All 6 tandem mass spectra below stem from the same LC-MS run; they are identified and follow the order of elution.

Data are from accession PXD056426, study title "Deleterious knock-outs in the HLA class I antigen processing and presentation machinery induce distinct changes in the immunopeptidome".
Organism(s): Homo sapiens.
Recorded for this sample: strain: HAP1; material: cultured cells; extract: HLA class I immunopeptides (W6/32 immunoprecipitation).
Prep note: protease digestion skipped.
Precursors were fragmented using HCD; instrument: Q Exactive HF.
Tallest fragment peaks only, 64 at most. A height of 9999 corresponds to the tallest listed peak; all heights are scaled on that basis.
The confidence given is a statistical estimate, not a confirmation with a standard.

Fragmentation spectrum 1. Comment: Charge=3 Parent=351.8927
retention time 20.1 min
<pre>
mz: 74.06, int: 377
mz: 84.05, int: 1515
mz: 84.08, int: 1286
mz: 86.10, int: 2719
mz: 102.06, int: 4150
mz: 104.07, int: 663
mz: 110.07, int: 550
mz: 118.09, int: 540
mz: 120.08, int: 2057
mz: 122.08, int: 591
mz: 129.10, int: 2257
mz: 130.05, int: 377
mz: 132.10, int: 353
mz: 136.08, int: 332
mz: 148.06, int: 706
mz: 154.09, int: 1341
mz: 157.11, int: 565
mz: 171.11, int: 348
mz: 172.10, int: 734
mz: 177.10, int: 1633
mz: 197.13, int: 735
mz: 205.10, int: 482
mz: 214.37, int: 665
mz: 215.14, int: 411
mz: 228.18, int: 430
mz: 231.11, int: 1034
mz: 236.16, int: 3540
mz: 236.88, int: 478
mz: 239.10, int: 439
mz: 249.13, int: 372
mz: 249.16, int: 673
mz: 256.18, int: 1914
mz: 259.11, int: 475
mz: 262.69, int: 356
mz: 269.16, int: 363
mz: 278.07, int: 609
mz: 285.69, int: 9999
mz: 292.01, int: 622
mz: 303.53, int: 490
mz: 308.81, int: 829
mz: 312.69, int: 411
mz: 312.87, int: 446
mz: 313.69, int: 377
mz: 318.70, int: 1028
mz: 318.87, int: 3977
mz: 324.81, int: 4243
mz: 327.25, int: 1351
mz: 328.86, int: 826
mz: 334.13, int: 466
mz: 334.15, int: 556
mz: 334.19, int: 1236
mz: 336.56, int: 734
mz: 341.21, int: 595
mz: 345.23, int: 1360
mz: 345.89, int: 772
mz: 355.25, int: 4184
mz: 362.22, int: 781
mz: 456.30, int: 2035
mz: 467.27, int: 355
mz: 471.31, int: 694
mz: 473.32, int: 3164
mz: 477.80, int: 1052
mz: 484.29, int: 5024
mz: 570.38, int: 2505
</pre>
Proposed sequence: RVVEPKRAV (0.99)
Ions assigned:
| m/z | ion |
|---|---|
| 84.05 | imm E-H2O |
| 84.08 | imm K-NH3 |
| 102.06 | imm E |
| 118.09 | y1 |
| 120.08 | b2-NH3 2+ |
| 171.11 | y2-H2O |
| 228.18 | a2 |
| 256.18 | b2 |
| 285.69 | y5 2+ |
| 327.25 | a3 |
| 341.21 | y6-H2O 2+ |
| 345.23 | y3 |
| 345.89 | precursor-H2O 3+ |
| 355.25 | b3 |
| 456.30 | y4-NH3 |
| 467.27 | b4-NH3 |
| 473.32 | y4 |
| 484.29 | b4 |
| 570.38 | y5 |

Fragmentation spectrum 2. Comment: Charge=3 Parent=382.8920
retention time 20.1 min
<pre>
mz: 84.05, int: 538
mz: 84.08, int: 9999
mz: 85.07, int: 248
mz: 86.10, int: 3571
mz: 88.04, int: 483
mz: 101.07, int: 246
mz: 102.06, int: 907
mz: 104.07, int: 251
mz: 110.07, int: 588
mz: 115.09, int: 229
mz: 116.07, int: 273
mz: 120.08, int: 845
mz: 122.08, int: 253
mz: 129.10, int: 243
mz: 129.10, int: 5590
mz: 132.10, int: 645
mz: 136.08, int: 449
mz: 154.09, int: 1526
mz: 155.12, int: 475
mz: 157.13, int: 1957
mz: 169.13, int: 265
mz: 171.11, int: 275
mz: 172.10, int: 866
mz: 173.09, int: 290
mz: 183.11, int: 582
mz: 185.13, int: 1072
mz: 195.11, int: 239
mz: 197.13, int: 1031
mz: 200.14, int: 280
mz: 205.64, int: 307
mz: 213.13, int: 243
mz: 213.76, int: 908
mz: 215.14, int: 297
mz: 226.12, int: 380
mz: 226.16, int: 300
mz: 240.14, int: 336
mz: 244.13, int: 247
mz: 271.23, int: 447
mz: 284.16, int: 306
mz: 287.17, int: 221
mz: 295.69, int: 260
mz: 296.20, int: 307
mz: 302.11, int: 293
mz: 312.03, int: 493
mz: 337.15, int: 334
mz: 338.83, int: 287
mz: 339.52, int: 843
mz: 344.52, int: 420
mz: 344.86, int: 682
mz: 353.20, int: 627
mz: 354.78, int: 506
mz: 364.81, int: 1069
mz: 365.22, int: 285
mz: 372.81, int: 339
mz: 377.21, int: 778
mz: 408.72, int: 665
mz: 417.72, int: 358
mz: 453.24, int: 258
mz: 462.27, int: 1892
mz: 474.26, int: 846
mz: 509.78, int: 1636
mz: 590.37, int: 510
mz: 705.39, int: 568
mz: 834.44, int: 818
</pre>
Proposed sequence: KAIEDKSRSL (0.99)
Ions assigned:
| m/z | ion |
|---|---|
| 84.05 | imm E-H2O |
| 84.08 | imm K-NH3 |
| 86.10 | imm L/I |
| 88.04 | imm D |
| 102.06 | imm E |
| 132.10 | y1 |
| 183.11 | b2-NH3 |
| 200.14 | b2 |
| 213.13 | b4-NH3 2+ |
| 287.17 | y5-NH3 2+ |
| 295.69 | y5 2+ |
| 296.20 | b3-NH3 |
| 353.20 | y6 2+ |
| 377.21 | precursor-NH3 3+ |
| 408.72 | y7-H2O 2+ |
| 417.72 | y7 2+ |
| 462.27 | y4 |
| 474.26 | y8 2+ |
| 509.78 | y9 2+ |
| 590.37 | y5 |
| 705.39 | y6 |
| 834.44 | y7 |

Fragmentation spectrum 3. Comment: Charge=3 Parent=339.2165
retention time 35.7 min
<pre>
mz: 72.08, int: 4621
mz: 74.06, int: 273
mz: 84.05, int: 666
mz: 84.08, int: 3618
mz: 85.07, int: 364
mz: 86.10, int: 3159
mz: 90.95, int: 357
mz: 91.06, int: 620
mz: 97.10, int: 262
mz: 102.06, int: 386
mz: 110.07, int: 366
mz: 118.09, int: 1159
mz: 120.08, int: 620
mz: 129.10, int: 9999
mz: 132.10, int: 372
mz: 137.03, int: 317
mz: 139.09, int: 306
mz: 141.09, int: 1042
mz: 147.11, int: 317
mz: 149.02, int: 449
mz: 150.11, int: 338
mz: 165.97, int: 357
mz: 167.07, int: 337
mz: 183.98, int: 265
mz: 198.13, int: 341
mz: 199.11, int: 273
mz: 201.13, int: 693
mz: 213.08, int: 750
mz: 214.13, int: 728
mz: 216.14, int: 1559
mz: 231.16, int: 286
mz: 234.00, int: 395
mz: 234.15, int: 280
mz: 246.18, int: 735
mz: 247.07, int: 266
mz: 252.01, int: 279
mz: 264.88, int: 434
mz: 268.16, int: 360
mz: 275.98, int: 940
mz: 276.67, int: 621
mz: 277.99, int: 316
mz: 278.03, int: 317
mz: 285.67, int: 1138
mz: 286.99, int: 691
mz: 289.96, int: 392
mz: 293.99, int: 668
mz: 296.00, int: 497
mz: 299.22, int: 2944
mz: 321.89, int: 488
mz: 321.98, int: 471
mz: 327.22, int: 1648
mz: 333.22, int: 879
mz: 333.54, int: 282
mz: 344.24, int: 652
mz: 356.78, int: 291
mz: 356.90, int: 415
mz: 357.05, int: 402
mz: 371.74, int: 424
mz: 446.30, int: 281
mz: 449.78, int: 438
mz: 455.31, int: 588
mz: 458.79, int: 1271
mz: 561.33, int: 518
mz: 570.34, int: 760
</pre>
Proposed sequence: RGIKDLSKV (0.99)
Ions assigned:
| m/z | ion |
|---|---|
| 72.08 | imm V |
| 84.08 | imm K-NH3 |
| 86.10 | imm L/I |
| 118.09 | y1 |
| 214.13 | b2 |
| 246.18 | y2 |
| 276.67 | b5-H2O 2+ |
| 285.67 | b5 2+ |
| 299.22 | a3 |
| 327.22 | b3 |
| 333.22 | y3 |
| 333.54 | precursor-NH3 3+ |
| 446.30 | y4 |
| 449.78 | b8 2+ |
| 455.31 | b4 |
| 561.33 | y5 |
| 570.34 | b5 |

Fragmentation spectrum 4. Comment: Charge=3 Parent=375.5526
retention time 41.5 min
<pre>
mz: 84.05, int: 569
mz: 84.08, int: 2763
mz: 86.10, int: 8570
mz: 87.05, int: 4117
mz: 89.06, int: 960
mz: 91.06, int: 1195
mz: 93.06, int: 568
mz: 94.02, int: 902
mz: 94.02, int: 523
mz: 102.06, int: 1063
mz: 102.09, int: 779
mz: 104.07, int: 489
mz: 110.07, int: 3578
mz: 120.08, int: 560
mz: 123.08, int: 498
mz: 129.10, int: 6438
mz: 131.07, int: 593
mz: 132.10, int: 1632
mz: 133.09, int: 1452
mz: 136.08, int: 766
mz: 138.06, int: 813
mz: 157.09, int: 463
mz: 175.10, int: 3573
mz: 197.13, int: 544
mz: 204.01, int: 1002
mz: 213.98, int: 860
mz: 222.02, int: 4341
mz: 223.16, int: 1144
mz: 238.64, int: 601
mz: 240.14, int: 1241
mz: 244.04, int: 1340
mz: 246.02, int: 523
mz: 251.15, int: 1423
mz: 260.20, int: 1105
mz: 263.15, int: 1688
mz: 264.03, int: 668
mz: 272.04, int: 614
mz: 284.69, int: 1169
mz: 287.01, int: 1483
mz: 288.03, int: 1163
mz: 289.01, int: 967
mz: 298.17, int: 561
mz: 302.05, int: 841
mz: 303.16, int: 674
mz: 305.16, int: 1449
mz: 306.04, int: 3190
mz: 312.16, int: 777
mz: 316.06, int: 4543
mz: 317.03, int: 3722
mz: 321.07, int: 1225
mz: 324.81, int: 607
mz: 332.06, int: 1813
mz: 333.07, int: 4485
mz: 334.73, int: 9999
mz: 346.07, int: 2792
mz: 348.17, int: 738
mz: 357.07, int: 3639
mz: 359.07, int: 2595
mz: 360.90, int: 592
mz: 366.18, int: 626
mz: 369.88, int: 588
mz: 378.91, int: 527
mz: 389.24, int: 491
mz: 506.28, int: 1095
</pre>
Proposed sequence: HLDKEIEKL (0.95)
Ions assigned:
| m/z | ion |
|---|---|
| 84.05 | imm E-H2O |
| 84.08 | imm K-NH3 |
| 86.10 | imm L/I |
| 102.06 | imm E |
| 110.07 | imm H |
| 132.10 | y1 |
| 223.16 | a2 |
| 238.64 | b4-H2O 2+ |
| 251.15 | b2 |
| 260.20 | y2 |
| 303.16 | b5-H2O 2+ |
| 312.16 | b5 2+ |
| 348.17 | b3-H2O |
| 366.18 | b3 |
| 369.88 | precursor-NH3 3+ |
| 389.24 | y3 |

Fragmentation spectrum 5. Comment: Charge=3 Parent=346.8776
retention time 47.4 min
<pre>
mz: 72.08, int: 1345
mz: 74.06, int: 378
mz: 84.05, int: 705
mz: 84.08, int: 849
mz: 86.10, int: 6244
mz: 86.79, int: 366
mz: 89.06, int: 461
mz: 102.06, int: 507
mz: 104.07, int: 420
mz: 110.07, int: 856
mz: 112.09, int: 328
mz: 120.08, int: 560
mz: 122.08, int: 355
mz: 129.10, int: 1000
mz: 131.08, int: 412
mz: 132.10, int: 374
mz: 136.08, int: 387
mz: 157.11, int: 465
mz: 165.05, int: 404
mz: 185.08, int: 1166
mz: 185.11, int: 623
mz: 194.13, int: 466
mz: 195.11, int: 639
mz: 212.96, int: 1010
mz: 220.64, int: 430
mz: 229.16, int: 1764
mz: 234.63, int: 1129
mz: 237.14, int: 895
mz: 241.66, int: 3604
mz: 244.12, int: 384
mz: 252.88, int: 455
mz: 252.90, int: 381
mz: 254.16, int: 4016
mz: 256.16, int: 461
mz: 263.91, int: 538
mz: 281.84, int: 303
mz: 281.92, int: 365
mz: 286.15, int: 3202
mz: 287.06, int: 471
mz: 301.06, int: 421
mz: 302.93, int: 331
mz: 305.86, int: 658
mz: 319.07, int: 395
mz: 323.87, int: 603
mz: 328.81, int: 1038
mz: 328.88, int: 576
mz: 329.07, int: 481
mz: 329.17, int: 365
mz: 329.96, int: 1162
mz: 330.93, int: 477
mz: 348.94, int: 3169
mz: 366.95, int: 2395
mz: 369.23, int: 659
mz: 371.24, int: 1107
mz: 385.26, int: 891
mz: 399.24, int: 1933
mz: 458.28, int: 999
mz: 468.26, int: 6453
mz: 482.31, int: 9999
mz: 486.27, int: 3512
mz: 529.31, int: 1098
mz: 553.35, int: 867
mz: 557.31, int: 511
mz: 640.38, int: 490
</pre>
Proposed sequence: TVREAPRPL (0.98)
Ions assigned:
| m/z | ion |
|---|---|
| 72.08 | imm V |
| 74.06 | a1 |
| 84.05 | imm E-H2O |
| 86.10 | imm L/I |
| 102.06 | imm E |
| 112.09 | imm R-NH3 |
| 132.10 | y1 |
| 229.16 | y2 |
| 234.63 | b4-H2O 2+ |
| 241.66 | y4 2+ |
| 254.16 | int(PR) |
| 286.15 | int(RE) |
| 385.26 | y3 |
| 458.28 | a4 |
| 468.26 | b4-H2O |
| 482.31 | y4 |
| 486.27 | b4 |
| 529.31 | a5 |
| 553.35 | y5 |
| 557.31 | b5 |

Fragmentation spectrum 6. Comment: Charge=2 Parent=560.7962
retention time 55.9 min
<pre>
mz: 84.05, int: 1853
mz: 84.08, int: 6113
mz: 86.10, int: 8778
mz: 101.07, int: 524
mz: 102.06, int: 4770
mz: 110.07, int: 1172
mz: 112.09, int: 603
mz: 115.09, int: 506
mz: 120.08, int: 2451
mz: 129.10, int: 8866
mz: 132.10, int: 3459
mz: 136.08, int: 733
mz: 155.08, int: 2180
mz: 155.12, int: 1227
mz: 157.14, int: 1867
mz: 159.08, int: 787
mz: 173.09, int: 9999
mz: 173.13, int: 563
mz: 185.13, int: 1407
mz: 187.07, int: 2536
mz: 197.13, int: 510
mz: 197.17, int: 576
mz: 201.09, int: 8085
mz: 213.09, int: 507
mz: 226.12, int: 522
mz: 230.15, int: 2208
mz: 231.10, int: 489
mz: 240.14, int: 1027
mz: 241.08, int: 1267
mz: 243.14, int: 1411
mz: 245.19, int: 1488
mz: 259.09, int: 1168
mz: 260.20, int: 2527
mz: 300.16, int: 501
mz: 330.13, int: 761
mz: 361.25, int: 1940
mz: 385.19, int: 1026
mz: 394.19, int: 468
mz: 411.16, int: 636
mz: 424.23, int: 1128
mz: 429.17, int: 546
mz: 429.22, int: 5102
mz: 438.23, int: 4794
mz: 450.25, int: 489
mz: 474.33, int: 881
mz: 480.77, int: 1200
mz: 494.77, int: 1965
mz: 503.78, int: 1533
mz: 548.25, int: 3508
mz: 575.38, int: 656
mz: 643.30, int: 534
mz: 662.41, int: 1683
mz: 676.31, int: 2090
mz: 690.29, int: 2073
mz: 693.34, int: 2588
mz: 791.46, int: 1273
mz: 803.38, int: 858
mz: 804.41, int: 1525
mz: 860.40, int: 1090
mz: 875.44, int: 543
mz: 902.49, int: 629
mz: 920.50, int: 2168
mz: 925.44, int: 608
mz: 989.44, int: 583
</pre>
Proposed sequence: AEEESTLTKL (0.99)
Ions assigned:
| m/z | ion |
|---|---|
| 84.05 | imm E-H2O |
| 84.08 | imm K-NH3 |
| 86.10 | imm L/I |
| 102.06 | imm E |
| 132.10 | y1 |
| 173.09 | a2 |
| 201.09 | b2 |
| 260.20 | y2 |
| 330.13 | b3 |
| 361.25 | y3 |
| 474.33 | y4 |
| 575.38 | y5 |
| 662.41 | y6 |
| 791.46 | y7 |
| 902.49 | y8-H2O |
| 920.50 | y8 |